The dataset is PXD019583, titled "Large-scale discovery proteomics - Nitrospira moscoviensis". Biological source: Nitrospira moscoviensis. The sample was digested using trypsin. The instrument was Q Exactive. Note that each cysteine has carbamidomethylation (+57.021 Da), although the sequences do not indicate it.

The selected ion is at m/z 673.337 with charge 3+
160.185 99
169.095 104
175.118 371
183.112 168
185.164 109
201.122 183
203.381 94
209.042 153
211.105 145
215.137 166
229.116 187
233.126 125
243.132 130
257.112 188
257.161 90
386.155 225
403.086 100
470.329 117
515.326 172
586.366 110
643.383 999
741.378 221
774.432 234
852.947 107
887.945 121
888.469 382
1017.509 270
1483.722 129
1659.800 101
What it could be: {"[+27.9949]-EVELKNPYENMGAQLVR": "leaning", "EVELK[+27.9949]NPYENMGAQLVR": "doubtful"}
The site of the modification is ambiguous.
Protein: Chaperonin GroEL (groEL, A0A0K2G9S5) | Protein positions: 58-74 | Taxon: Nitrospira moscoviensis | Neutral mass: 2016.989 Da
Fragment annotation under the best match:
mz,ion
175.12,y1
515.33,y4
586.37,y5
643.38,y6
774.43,y7
888.47,y8
1017.51,y9
257.11,b2
386.16,b3
741.38,b6
257.16,y2-NH3
229.12,a2
215.14,int EL-CO
243.13,int EL